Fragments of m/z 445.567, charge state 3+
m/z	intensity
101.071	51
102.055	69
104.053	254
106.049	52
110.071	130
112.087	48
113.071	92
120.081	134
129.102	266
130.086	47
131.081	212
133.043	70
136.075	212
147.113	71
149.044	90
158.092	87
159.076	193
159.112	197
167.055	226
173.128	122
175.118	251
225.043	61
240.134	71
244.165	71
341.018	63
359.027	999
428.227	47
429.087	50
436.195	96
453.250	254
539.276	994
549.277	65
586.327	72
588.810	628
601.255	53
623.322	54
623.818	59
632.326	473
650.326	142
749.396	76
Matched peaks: imm(R-NH3) 112.087, a2 131.081, imm(C(cam)) 133.043, y1-NH3 158.092, b2 159.076, y1 175.118, b3-H2O 240.134, internal-VGDR 428.227, y3 436.195, y7++ 453.250, y9++ 539.276, y4 549.277, y10++ 588.810, y11-H2O++ 623.322, y11-NH3++ 623.818, y11++ 632.326, y5 650.326, y6 749.396
Peptide matches: {"ASVGDRVTITC[Carbamidomethyl]R": "99%"}
Mods: carbamidomethylation on C11 | Monoisotopic mass: 1333.6772 Da | Share of listed intensity explained: 53% | Bond coverage: 9 of 11 | Measured neutral mass: 1333.679 Da | Order not fixed by the main ion series: G4-D5, T10-C11

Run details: The analysed material came from Homo sapiens. Conditions of this sample: material: urine; method: MStern blot, Q Exactive, 75 min gradient, DDA. Ions fragmented via HCD.